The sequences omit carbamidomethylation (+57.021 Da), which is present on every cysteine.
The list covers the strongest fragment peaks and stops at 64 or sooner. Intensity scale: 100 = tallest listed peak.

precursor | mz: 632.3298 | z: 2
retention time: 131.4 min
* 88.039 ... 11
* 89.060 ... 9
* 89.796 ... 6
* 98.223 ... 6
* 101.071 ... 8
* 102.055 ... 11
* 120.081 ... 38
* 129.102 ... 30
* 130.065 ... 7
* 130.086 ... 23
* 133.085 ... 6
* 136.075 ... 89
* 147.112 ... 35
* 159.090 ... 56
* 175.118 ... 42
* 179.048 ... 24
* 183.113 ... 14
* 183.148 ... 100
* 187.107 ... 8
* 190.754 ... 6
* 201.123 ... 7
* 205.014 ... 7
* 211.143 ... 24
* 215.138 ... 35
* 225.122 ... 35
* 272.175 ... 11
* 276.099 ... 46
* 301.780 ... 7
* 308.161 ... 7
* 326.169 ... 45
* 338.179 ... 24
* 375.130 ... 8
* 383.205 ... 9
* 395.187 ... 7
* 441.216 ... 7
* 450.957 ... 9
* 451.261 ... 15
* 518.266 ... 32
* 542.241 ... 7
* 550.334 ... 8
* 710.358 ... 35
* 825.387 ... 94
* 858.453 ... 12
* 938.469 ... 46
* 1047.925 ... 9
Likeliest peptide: QVPLDCVLYR at M+1
Estimated confidence: very likely
Close rivals: Q(deam)VPLDCVLYR (long shot)
Calculated mass: 1261.6489 Da; Bond coverage: 8 of 9; Observed mass: 1262.645 Da (M+1 peak); Order taken from the database: Q1-V2
Fragment assignments (first sequence): 175.12 y1 | 338.18 y2 | 451.26 y3 | 550.33 y4 | 710.36 y5 | 825.39 y6 | 938.47 y7 | 518.27 y8^2+ | 308.16 b3-NH3 | 101.07 a1 | 326.17 PLD internal | 375.13 DCV internal | 88.04 immonium D | 136.08 immonium Y

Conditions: The sample was sourced from Homo sapiens. The study builds a deep protein sequence database for metastatic melanoma lymph node metastases in search of biomarkers. This dataset holds four patient metastases analysed with an offline strong cation exchange (SCX) step before LC-MS/MS, with each salt-step fraction injected in technical replicate. A sister dataset analysed ten metastases without fractionation. Conditions of this sample: material: lymph node metastasis tissue; clinical group: metastatic melanoma; extract: tryptic peptides, SCX fractionated; method: nano-LC C18, Q Exactive top10 DDA; fraction: SCX fraction 20 mM KCl. The digest was prepared with trypsin. Fragmentation technique: HCD.